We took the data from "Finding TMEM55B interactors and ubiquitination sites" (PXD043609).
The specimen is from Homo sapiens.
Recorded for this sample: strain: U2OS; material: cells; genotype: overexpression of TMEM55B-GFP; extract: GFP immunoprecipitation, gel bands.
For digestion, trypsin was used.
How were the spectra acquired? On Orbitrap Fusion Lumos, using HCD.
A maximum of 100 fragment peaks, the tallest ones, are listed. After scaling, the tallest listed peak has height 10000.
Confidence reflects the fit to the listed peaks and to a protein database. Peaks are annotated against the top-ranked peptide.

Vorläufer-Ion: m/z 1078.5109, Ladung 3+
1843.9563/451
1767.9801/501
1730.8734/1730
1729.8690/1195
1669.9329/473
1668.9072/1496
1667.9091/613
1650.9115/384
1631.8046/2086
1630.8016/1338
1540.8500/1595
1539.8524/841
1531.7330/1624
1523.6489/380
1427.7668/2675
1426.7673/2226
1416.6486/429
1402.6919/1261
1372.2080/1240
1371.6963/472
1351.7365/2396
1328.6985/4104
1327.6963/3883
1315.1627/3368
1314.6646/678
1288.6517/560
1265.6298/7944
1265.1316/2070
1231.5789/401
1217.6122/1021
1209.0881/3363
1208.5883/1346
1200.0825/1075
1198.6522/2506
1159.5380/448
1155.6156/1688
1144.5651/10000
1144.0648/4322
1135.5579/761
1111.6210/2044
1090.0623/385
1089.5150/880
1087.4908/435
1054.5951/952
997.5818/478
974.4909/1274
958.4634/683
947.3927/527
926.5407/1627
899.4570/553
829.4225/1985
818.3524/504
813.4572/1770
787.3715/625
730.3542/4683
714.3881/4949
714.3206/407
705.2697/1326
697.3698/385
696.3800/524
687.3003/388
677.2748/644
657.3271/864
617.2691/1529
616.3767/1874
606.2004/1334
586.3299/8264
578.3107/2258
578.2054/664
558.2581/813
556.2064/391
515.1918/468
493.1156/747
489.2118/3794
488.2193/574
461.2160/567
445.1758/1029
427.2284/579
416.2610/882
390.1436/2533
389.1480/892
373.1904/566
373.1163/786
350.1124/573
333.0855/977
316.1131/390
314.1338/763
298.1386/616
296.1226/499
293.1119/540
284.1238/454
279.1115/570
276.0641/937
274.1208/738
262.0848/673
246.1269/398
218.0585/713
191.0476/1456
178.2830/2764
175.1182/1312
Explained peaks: {"y1": 175.1182, "y3": 416.2610, "y5": 616.3767, "y8": 974.4909, "y9": 1089.5150, "y10": 1217.6122, "y11": 1288.6517, "y12": 1402.6919, "y13": 1531.7330, "y14": 1630.8016, "y15": 1729.8690, "y20++": 1144.0648, "y21++": 1208.5883, "y22++": 1265.1316, "y23++": 1314.6646, "b2": 218.0585, "b3": 333.0855, "b4": 493.1156, "b5": 606.2004, "b6": 705.2697, "b7": 818.3524, "b8": 947.3927, "y20-NH3++": 1135.5579, "y21-NH3++": 1200.0825, "a5": 578.2054, "a6": 677.2748, "int(EPS-H2O)": 296.1226, "int(EPS)": 314.1338, "int(C[+57.0215]LV)": 373.1904, "int(DC[+57.0215]L)": 389.1480, "int(PSEM)": 445.1758, "int(DC[+57.0215]LV)": 488.2193, "int(PSEMI)": 558.2581, "int(PSEMIV)": 657.3271, "y20++ M+1": 1144.5651, "y21++ M+1": 1209.0881, "y14 M+1": 1631.8046, "y15 M+1": 1730.8734}
Plausible peptides:
  GC[+57.0215]DC[+57.0215]LVLEPSEMIVVENAKDNEDSILQR	99%
PTMs: carbamidomethylation on C2 and carbamidomethylation on C4 | Chemical formula: C133H221N37O50S3 | Theoretical neutral mass: 3232.5050 Da | Share of listed intensity explained: 36% | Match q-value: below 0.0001 | Species: Homo sapiens